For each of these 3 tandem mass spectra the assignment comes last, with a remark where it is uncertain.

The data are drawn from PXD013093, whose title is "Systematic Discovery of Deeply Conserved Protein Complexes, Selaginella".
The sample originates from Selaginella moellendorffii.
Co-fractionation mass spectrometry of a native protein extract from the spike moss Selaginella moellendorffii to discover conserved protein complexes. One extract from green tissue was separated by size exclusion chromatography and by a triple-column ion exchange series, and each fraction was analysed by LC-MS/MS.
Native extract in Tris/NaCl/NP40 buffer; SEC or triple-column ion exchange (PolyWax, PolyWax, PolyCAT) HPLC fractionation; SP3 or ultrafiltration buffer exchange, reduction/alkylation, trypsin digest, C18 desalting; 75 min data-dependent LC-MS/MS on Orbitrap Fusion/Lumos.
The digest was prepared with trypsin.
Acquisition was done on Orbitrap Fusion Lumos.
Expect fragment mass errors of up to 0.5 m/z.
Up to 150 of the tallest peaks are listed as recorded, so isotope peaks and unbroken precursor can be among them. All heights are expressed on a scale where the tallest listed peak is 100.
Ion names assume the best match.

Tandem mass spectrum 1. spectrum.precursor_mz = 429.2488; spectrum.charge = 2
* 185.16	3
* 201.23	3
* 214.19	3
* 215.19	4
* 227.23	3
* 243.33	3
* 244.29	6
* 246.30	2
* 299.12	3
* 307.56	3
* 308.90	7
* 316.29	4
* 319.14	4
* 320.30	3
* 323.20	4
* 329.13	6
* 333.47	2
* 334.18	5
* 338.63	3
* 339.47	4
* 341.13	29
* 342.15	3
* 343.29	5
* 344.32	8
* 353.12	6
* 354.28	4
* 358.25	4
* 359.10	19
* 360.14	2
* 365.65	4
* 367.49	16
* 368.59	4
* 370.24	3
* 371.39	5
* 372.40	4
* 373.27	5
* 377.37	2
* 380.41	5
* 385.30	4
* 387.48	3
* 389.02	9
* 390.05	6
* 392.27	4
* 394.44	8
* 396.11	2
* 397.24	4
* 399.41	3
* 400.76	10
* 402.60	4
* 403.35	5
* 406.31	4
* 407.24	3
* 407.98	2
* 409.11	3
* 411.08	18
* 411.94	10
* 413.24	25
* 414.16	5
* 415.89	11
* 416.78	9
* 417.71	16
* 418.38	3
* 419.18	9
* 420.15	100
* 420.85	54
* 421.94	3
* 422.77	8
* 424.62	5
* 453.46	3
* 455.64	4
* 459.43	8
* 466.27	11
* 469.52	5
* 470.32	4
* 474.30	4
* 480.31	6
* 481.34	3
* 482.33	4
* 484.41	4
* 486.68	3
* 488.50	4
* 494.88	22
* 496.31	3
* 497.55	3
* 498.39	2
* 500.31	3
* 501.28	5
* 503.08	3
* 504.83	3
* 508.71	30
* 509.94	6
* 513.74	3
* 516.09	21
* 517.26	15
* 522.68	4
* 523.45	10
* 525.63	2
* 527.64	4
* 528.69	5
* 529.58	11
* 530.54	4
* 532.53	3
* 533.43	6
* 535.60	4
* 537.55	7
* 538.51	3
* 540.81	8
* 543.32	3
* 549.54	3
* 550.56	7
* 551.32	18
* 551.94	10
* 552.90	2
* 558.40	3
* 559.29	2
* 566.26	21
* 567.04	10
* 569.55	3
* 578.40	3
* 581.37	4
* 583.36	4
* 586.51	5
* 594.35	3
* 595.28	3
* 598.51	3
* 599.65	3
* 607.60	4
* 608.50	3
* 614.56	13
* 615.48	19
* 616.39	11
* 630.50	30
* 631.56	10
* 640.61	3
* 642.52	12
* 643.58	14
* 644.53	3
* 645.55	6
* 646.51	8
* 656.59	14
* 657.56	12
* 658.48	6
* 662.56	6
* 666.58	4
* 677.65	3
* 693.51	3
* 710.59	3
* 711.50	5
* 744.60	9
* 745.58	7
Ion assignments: 244.29 is y2 +PK, 529.58 is y4 +WV, 744.60 is y6 +SQ, 614.56 is b5, 420.15 is precursor-18(2+), 530.54 is y4+i
Hits:
1. LSQWVPK: 0.50

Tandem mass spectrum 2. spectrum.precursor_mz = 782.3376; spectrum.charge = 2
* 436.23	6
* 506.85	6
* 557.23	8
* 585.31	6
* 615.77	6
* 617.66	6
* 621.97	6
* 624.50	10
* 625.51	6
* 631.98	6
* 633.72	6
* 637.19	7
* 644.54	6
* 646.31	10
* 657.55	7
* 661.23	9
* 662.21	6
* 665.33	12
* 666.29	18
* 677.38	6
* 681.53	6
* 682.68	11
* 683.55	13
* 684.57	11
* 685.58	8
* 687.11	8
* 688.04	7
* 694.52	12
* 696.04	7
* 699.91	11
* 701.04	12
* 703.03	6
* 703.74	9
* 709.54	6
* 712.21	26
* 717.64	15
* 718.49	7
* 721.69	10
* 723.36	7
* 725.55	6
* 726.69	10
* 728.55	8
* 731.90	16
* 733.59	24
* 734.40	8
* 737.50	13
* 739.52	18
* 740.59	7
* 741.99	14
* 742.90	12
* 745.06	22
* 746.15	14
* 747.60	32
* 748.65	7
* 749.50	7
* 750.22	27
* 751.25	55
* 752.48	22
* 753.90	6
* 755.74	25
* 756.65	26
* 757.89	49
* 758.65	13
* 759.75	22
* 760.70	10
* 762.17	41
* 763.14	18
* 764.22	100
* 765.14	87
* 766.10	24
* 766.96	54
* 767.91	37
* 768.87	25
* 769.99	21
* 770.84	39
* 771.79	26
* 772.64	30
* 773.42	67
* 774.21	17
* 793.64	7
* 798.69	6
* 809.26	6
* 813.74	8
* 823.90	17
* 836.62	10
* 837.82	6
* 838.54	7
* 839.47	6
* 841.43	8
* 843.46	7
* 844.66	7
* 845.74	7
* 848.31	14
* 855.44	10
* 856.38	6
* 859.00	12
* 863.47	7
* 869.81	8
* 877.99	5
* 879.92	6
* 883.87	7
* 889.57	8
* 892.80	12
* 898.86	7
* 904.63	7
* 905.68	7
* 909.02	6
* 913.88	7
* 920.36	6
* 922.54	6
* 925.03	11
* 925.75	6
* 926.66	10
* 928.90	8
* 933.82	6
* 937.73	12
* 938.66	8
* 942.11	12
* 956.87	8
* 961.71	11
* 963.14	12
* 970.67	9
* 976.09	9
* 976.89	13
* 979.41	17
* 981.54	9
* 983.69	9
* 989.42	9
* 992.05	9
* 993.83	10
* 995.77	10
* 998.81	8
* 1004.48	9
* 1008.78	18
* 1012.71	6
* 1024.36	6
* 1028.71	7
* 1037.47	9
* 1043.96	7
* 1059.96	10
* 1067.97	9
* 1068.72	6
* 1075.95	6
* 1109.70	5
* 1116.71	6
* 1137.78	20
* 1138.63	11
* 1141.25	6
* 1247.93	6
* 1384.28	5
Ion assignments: nothing assigned
Hits: none found

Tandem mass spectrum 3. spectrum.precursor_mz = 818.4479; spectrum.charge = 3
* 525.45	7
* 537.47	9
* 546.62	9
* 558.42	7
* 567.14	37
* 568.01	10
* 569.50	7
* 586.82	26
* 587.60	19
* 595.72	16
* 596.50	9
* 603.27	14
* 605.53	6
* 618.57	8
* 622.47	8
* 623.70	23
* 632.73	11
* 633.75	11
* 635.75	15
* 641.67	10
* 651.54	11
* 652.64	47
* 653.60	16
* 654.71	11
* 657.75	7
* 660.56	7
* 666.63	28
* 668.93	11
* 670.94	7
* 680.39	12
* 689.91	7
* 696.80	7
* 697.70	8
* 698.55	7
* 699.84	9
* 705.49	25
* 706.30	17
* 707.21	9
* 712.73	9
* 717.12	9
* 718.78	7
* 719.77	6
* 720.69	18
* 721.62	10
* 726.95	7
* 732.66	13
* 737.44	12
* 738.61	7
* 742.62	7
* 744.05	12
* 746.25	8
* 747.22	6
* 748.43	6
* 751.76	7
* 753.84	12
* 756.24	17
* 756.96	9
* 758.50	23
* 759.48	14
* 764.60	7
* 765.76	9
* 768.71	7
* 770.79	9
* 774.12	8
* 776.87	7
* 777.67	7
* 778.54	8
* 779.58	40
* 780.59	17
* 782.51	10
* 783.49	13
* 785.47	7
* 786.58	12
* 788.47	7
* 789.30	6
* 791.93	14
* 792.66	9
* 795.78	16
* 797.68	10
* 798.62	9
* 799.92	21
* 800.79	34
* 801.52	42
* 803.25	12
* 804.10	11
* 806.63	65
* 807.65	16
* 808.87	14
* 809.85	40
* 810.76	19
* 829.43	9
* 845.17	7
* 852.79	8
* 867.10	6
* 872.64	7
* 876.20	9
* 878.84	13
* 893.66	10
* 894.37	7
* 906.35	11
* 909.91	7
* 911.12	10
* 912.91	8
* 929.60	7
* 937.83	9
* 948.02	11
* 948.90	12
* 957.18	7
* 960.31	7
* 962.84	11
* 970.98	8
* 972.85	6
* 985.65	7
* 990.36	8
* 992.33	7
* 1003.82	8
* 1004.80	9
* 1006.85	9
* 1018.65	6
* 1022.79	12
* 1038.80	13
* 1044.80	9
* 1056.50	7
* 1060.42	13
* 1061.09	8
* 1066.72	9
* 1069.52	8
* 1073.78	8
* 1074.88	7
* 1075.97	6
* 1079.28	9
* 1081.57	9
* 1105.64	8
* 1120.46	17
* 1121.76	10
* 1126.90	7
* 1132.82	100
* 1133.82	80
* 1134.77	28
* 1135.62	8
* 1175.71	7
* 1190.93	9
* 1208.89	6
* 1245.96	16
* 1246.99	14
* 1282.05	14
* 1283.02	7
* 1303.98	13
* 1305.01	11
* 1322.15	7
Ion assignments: nothing assigned
Hits: no confident match